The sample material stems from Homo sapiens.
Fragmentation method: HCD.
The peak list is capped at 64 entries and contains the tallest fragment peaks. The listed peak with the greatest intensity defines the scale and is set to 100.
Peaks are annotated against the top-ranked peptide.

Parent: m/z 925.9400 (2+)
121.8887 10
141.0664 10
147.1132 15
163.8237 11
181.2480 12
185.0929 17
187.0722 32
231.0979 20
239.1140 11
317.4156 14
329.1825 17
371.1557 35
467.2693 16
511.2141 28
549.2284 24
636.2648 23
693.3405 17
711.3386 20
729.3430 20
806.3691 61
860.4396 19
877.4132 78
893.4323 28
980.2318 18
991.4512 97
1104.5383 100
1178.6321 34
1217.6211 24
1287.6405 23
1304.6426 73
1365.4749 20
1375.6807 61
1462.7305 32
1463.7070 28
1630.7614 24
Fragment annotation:
187.07 b2
231.10 internal ET
239.11 internal HT
329.18 internal AGLS
371.16 b4-H2O
549.23 y4
636.26 y5
729.34 b8-H2O
806.37 y7
860.44 b9
877.41 y8
991.45 y9
1104.54 y10
1217.62 y11
1287.64 y12-NH3
1304.64 y12
1375.68 y13
1462.73 y14
Interpretation: GETTSASLLNAGLSHTEY
Confidence: almost certain
PTMs: none | Monoisotopic mass: 1849.8694 Da | Explained intensity: 70% | Source protein: Solute carrier family 2, facilitated glucose transporter member 12 (SLC2A12, Q8TD20) | Protein's organism: Homo sapiens | Observed mass: 1849.865 Da | Residues the ladder does not order: G1-E2, G12-L13, H15-Y18